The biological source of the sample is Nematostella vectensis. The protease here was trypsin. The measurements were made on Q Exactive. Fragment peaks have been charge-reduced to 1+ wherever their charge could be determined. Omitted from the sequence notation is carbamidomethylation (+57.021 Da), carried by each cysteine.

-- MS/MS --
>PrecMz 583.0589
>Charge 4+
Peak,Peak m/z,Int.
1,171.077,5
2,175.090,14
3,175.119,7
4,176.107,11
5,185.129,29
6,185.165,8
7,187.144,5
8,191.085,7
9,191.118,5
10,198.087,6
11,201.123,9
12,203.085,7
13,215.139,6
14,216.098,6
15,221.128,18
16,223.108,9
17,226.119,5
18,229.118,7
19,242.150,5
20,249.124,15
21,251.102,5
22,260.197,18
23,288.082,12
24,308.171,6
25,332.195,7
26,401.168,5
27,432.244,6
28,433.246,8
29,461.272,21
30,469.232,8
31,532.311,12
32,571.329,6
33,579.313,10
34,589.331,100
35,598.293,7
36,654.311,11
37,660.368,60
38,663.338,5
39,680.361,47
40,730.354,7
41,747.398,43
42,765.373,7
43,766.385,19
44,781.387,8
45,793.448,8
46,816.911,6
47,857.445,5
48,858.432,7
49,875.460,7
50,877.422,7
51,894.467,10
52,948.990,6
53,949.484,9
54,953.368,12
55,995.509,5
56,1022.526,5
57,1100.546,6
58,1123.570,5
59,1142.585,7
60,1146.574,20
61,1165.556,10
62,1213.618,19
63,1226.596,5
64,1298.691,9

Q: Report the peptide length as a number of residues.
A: The peptide has 23 residues.

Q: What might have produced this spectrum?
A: IAFTGSTEVGHIIQQSAGASNLK
Probability: 99%
Close rivals: none found

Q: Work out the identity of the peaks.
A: 185.129 [b2]; 198.087 [int(QS-H2O)]; 201.123 [int(EV-CO)]; 216.098 [int(QS)]; 221.128 [int(FT-CO)]; 229.118 [int(EV)]; 242.150 [int(IQ)]; 249.124 [int(FT)]; 260.197 [y2]; 308.171 [int(GHI)]; 332.195 [b3]; 433.246 [b4]; 461.272 [y4]; 532.311 [y5]; 589.331 [y6]; 660.368 [y7]; 747.398 [y8]; 857.445 [y9-H2O]; 858.432 [y9-NH3]; 875.460 [y9]; 948.990 [y19++]; 949.484 [y19++ isotope]; 1100.546 [b11]; 1213.618 [b12]

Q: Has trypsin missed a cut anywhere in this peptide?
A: Zero.

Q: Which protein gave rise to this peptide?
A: Aldehyde dehydrogenase domain-containing protein (NEMVEDRAFT_v1g179476, A7RLS5), residues 264 to 286.

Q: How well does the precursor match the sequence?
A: Theoretical m/z = 583.0591, thus error = -0.4 ppm.